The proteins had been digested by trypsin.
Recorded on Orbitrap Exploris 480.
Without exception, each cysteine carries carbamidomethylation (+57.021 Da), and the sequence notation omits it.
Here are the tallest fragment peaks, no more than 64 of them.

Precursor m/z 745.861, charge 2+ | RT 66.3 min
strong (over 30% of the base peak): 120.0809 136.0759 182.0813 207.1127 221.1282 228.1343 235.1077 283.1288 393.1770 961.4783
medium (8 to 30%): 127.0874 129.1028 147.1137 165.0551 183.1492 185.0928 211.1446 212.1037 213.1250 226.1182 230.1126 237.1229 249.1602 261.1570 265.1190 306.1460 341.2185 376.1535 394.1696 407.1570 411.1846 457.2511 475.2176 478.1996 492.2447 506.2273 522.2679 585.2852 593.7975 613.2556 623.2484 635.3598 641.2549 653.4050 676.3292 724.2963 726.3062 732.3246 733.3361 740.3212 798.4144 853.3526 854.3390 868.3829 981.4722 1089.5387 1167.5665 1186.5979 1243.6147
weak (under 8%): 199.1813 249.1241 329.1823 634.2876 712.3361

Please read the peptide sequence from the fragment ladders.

The precursor ion at m/z 745.861 carries charge 2+, so its neutral mass is 1489.707 Da.

The y ions, taken from the C-terminus, build up from water plus a proton (19.018):
y1 182.0813: +163.0635 = Y
y2 283.1288: +101.0475 = T
y3 411.1846: +128.0558 = Q
How far from the last y ion to MH+? 1079.53 = a stretch of undetermined residues

b ladder from the N-terminus, baseline proton = 1.007:
b2 235.1077: +234.1004 = tentatively A + Y, or F + S, or H + P, order unknown
b3 306.1460: +71.0383 = A
b5 478.1996: +172.0536 = tentatively D + G, order unknown
b6 641.2549: +163.0553 = Y
b7 740.3212: +99.0663 = V
b8 868.3829: +128.0617 = Q
b9 981.4722: +113.0893 = L/I

Across the two ladders, b 981.4722 to the complement of y 411.1846: 99.07 = V

That gives [234.1004]A[172.0536]YVQLVQTY; these steps do not settle the rest. L is written for L/I.

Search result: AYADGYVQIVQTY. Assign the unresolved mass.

234.1004: AY, 234.100 by calculation
172.0536: DG, 172.048 by calculation
Peptide mass: 1489.709 Da (calculated).

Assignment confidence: 0.99
Annotation: 136.0759 [immonium Y], 182.0813 [y1], 207.1127 [a2], 212.1037 [int QT-H2O], 228.1343 [int VQ], 230.1126 [int QT], 235.1077 [b2], 265.1190 [y2-H2O], 283.1288 [y2], 306.1460 [b3], 329.1823 [int VQT], 341.2185 [int VQI], 393.1770 [y3-H2O], 407.1570 [int YADG], 411.1846 [y3], 478.1996 [b5], 492.2447 [y4-H2O], 623.2484 [b6-H2O], 641.2549 [b6], 740.3212 [b7], 868.3829 [b8], 981.4722 [b9], 1167.5665 [y10-H2O]